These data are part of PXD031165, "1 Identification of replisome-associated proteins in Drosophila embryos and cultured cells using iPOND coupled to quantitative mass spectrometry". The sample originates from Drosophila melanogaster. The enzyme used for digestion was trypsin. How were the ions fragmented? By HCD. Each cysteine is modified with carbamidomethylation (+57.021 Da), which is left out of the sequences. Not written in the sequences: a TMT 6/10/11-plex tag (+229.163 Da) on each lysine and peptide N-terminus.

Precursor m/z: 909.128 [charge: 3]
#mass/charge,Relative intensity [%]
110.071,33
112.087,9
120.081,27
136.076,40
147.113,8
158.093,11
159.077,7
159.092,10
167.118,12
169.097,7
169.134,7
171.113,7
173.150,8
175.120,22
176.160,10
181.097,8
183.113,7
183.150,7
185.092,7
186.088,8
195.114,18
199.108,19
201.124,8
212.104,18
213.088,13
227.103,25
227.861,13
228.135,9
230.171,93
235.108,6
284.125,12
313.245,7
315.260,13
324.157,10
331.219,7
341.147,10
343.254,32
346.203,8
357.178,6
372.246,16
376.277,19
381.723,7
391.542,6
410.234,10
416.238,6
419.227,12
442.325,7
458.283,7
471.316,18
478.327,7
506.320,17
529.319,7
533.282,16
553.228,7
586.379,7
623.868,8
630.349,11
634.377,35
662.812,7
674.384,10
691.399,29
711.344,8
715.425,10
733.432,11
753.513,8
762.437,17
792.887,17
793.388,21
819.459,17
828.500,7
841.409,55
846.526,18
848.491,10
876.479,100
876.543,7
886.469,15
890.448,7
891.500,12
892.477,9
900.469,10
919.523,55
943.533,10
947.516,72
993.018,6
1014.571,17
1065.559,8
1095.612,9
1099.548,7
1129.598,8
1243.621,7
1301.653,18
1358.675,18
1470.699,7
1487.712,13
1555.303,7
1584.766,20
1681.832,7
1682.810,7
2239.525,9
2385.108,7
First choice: no reliable match
Neutral mass: 2724.362 Da